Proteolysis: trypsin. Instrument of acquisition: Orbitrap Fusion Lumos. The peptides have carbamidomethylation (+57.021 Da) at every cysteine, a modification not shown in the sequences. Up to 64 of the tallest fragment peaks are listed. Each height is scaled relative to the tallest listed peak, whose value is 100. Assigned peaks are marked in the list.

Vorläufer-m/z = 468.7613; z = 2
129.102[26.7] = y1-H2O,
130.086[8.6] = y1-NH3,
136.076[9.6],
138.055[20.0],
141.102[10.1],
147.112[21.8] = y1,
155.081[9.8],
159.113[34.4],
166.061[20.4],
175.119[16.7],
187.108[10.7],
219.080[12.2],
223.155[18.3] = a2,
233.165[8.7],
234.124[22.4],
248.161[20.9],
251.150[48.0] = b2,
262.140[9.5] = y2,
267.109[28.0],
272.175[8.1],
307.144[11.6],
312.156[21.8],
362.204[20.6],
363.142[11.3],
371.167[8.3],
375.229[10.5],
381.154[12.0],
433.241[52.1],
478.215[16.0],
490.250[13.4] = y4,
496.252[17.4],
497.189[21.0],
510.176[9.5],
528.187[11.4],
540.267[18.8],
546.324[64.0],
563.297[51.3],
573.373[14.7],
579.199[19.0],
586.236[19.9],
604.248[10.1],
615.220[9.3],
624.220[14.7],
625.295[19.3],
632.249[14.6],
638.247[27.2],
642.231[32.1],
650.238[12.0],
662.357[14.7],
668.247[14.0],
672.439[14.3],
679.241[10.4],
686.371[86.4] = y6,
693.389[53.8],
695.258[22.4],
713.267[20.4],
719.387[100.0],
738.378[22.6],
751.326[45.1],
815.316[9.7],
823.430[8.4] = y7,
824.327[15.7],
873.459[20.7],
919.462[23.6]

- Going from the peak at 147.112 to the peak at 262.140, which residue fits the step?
  The difference is 115.028, which corresponds to aspartate (D), residue mass 115.027.

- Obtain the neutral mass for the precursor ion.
  Using (m/z − 1.00728) × 2, the mass is 935.508 Da.

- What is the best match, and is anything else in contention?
  LHPVDLDK
Certainty: firm
Another precursor seems to contribute: EHNM[+15.9949]NAFLANTK, charge 3, m/z 469.22; its peaks: 248.16 = y2, 267.11 = b2, 362.20 = y3, 381.15 = b3, 433.24 = y4, 528.19 = b4, 546.32 = y5, 642.23 = b5, 693.39 = y6, 713.27 = b6